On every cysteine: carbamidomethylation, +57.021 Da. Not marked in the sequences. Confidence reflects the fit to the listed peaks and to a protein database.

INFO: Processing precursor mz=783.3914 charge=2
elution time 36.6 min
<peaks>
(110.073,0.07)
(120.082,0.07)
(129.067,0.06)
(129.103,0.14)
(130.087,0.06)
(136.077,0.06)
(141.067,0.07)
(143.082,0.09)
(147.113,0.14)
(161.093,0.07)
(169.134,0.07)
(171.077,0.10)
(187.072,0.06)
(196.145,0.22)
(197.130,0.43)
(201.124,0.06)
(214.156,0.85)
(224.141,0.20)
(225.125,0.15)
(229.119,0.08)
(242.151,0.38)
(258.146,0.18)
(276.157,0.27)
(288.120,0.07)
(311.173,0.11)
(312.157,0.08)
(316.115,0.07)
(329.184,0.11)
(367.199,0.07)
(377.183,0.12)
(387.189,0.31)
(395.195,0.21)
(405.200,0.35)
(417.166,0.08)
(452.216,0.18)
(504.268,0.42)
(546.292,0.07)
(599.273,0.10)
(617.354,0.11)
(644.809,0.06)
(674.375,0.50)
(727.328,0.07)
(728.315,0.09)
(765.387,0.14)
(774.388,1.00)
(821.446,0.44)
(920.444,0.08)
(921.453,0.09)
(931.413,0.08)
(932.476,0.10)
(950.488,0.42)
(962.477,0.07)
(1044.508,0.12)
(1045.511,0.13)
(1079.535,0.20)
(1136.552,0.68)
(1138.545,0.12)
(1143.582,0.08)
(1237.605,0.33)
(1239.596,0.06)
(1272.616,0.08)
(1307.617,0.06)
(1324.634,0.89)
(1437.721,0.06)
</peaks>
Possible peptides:
* QLSTGEEFGLVEEK [99%]
PTMs: none; Chemical formula: C68H108N16O26; Share of listed intensity explained: 80%; Bonds covered: 13 of 13; Observed mass: 1564.768 Da; Order taken from the database: none
Peak annotations: p-H2O++ = 774.388, y(12)+ = 1324.634, a(2)+ = 214.156, y(10)+ = 1136.552, y(6)+ = 674.375, y(7)+ = 821.446, y(8)+ = 950.488, y(4)+ = 504.268, b(2)+ = 242.151, y(3)+ = 405.200, y(11)+ = 1237.605, y(3)-H2O+ = 387.189, y(2)+ = 276.157, b(2)-H2O+ = 224.141, y(9)+ = 1079.535, y(2)-H2O+ = 258.146, b(2)-NH3+ = 225.125, y(1)-H2O+ = 129.103, y(1)+ = 147.113, b(10)-H2O+ isotope = 1045.511, b(10)-H2O+ = 1044.508, y(5)+ = 617.354, b(3)+ = 329.184, b(3)-H2O+ = 311.173, y(8)-H2O+ = 932.476, b(6)-NH3+ = 599.273, b(7)-NH3+ = 728.315, b(9)-H2O+ = 931.413, b(12)-H2O+ = 1272.616, b(11)-H2O+ = 1143.582, internal VE = 229.119, b(3)-NH3+ = 312.157, internal TGEE = 417.166, internal TGE = 288.120, b(7)-H2O+ = 727.328, internal GEE = 316.115, immonium F = 120.082, y(13)+ = 1437.721, y(12)-NH3+ = 1307.617, internal LS = 201.124, y(1)-NH3+ = 130.087, internal GE = 187.072

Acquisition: The sample derives from Homo sapiens. Digestion was done with trypsin. These are HCD spectra.